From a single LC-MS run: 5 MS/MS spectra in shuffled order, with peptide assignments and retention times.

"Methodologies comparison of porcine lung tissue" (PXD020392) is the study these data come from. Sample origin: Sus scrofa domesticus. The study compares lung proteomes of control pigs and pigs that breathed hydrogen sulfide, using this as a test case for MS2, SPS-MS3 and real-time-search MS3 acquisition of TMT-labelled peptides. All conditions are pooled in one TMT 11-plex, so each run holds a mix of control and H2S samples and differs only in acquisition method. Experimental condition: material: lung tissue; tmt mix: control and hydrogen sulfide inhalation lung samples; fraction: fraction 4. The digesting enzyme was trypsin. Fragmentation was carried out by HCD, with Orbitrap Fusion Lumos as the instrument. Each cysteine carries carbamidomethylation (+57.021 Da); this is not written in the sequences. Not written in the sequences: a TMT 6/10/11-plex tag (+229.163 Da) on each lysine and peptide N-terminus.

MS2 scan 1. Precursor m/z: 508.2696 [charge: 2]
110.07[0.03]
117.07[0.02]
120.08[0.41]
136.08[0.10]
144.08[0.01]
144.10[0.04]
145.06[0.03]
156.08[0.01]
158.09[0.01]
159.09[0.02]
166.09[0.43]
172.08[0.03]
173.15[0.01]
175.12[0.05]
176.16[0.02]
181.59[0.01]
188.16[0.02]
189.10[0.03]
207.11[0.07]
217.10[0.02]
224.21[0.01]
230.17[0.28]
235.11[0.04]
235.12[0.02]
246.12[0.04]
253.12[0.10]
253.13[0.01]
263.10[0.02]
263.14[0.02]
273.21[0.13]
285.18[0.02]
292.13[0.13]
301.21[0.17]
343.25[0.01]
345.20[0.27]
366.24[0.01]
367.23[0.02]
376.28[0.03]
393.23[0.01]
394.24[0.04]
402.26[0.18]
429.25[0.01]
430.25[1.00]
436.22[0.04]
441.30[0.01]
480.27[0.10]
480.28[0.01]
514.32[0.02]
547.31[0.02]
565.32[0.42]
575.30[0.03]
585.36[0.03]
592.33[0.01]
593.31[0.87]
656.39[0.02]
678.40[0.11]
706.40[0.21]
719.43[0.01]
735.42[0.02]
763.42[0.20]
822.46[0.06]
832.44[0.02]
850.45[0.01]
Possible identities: {"AEYLGSF": "99%"}
Annotation: 430.25: b2+ | 593.31: b3+ | 166.09: y1+ | 565.32: a3+ | 120.08: imm. F | 230.17: intact tag | 706.40: b4+ | 763.42: b5+ | 402.26: a2+ | 301.21: b1+ | 292.13: y3-H2O+ | 273.21: a1+ | 678.40: a4+ | 253.12: y2+ | 136.08: imm. Y | 822.46: a6+ | 235.11: y2-H2O+ | 145.06: int(GS) | 575.30: b3-H2O+ | 832.44: b6-H2O+ | 117.07: int(GS-CO) | 735.42: a5+ | 850.45: b6+
Eluted at 132.9 min

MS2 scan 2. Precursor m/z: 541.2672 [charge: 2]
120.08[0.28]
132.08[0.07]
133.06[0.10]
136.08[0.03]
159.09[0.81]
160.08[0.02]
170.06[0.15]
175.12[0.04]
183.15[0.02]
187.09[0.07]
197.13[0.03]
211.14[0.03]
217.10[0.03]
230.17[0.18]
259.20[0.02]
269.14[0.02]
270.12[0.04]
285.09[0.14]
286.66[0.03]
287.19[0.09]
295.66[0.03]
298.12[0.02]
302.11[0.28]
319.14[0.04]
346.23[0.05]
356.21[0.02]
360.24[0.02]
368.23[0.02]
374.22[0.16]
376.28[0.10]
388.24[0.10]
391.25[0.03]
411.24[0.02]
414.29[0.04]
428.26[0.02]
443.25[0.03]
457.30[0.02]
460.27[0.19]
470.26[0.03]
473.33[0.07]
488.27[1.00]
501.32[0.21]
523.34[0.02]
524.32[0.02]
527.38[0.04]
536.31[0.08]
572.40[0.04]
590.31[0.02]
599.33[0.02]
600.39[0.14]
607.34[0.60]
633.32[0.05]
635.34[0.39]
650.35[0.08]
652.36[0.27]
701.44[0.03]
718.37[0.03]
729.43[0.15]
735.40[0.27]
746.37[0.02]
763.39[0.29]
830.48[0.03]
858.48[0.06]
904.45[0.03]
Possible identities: {"GSNFQWN": "98%"}
Annotation: 488.27: b3+ | 159.09: imm. W | 607.34: a4+ | 635.34: b4+ | 763.39: b5+ | 302.11: y2-NH3+ | 120.08: imm. F | 735.40: a5+ | 460.27: a3+ | 230.17: intact tag | 374.22: b2+ | 133.06: y1+ | 287.19: b1+ | 346.23: a2+ | 319.14: y2+ | 470.26: b3-H2O+ | 746.37: b5-NH3+ | 259.20: a1+ | 356.21: b2-H2O+
Eluted at 108.8 min

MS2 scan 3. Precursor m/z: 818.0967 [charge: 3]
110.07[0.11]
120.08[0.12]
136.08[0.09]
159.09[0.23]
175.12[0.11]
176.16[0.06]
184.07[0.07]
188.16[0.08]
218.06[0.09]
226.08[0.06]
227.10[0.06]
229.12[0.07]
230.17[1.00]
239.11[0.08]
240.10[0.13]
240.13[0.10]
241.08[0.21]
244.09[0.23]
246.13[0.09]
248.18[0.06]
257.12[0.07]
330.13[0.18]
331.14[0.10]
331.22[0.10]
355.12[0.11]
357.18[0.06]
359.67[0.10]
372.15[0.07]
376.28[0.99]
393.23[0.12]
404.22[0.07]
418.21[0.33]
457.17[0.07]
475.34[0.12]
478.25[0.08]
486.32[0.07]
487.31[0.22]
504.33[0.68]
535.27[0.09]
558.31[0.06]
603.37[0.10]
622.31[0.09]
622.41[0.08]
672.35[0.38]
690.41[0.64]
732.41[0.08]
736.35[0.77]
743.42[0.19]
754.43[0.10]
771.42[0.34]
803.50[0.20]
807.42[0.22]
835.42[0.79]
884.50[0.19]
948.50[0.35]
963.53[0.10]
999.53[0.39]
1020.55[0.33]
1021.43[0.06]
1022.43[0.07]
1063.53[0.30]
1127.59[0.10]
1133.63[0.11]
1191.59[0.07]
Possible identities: {"TM[+15.9949]GSNVLDQQLGCLWQK": "99%"}
Annotation: 230.17: intact tag | 376.28: y1+ | 835.42: b6+ | 736.35: b5+ | 504.33: y2+ | 690.41: y3+ | 999.53: b8-CH4SO+ | 672.35: b5-CH4SO+ | 948.50: b7+ | 771.42: b6-CH4SO+ | 1020.55: y6+ | 1063.53: b8+ | 244.09: int(DQ) | 159.09: imm. W | 487.31: y2-NH3+ | 807.42: a6+ | 803.50: y4+ | 884.50: b7-CH4SO+ | 1133.63: y7+ | 1127.59: b9-CH4SO+ | 331.14: int(LGC) | 963.53: y5+ | 331.22: b1+ | 535.27: b3+ | 218.06: int(GC) | 622.31: b4+ | 478.25: b2+ | 372.15: int(DQQ) | 229.12: int(LD) | 257.12: int(QQ) | 486.32: y2-H2O+ | 1191.59: b9+ | 357.18: int(LDQ) | 558.31: b4-CH4SO+
Eluted at 147.0 min

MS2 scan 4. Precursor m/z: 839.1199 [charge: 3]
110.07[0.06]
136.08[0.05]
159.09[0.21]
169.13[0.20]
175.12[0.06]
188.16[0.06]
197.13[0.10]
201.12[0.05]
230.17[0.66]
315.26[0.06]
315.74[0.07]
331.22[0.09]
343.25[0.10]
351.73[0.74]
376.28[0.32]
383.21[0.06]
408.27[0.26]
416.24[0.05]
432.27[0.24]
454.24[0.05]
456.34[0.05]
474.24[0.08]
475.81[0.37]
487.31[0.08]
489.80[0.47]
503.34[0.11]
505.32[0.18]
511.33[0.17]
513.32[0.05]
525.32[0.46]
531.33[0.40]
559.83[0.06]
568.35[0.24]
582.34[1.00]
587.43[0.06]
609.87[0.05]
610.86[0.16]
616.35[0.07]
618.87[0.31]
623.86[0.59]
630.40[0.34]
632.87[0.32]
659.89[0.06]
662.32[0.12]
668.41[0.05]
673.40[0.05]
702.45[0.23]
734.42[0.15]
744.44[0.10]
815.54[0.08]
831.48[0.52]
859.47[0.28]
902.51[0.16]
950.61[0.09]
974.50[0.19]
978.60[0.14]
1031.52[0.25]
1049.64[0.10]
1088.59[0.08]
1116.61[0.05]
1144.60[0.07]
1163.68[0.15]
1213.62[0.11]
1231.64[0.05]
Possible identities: {"TTVVNDN[+0.9840]GLSPVWAPTQEK": "99%"}
Annotation: 230.17: intact tag | 831.48: y5+ | 531.33: b3+ | 630.40: b4+ | 376.28: y1+ | 859.47: b6+ | 1031.52: b8+ | 432.27: b2+ | 159.09: imm. W | 974.50: b7+ | 505.32: y2+ | 902.51: y6+ | 734.42: y4+ | 503.34: a3+ | 1213.62: b10-H2O+ | 744.44: b5+ | 331.22: b1+ | 487.31: y2-H2O+ | 1088.59: y7+ | 1144.60: b9+ | 616.35: y3-NH3+ | 383.21: int(PVW) | 513.32: b3-H2O+ | 1231.64: b10+ | 1116.61: a9+ | 454.24: int(PVWA) | 416.24: y5++
Eluted at 133.4 min

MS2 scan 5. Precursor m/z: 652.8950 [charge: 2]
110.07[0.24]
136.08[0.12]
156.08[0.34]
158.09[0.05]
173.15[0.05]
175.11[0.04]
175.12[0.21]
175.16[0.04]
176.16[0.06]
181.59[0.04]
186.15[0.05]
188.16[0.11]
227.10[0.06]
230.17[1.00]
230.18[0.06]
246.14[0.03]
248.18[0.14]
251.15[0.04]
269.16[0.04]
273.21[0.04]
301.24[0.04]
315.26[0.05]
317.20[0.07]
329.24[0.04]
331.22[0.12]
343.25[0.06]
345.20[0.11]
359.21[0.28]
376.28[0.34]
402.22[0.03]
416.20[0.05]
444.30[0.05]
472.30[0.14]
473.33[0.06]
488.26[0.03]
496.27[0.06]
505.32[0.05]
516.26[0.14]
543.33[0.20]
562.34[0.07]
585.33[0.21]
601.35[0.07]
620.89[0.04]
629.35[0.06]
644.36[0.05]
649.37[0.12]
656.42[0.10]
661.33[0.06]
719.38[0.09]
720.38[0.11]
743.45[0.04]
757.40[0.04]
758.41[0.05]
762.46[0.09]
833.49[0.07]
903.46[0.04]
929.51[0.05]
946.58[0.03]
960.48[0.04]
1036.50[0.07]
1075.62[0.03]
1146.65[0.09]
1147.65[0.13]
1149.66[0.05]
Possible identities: {"ELALSGEK": "99%"}
Annotation: 230.17: intact tag | 376.28: y1+ | 359.21: b1+ | 543.33: b3+ | 472.30: b2+ | 649.37: y4+ | 331.22: a1+ | 656.42: b4+ | 762.46: y5+ | 562.34: y3+ | 833.49: y6+ | 505.32: y2+ | 929.51: b7+ | 444.30: a2+ | 743.45: b5+ | 946.58: y7+
Eluted at 89.0 min